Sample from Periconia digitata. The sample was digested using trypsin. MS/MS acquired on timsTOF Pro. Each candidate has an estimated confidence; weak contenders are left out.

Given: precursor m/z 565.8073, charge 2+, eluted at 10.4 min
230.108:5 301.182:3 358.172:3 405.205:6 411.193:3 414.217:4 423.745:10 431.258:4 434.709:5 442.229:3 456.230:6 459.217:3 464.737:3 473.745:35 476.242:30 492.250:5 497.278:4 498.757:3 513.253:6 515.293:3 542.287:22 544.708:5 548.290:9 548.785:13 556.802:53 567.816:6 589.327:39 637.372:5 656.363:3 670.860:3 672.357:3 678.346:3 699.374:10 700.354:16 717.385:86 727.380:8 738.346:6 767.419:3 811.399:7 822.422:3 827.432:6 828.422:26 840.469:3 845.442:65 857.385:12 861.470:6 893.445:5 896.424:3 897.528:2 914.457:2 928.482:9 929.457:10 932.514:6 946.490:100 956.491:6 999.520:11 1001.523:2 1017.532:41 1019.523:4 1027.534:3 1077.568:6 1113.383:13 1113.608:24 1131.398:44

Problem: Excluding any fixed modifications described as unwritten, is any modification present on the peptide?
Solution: No.

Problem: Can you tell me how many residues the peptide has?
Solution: Number of residues: 11.

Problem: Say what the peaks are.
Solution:
405.21: y4
476.24: y5
589.33: y6
717.39: y7
845.44: y8
946.49: y9
473.75: y9²⁺
1017.53: y10
542.29: b5
840.47: b8
459.22: y5-NH3
230.11: y5-NH3²⁺
699.37: y7-H2O
700.35: y7-NH3
827.43: y8-H2O
828.42: y8-NH3
414.22: y8-H2O²⁺
928.48: y9-H2O
929.46: y9-NH3
464.74: y9-H2O²⁺
999.52: y10-H2O
637.37: b6-H2O
556.80: precursor-H2O²⁺
358.17: int. TQQ

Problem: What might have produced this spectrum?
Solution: LATQQLANGSK
Est. probability: 99%

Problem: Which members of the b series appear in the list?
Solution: b5 and b8.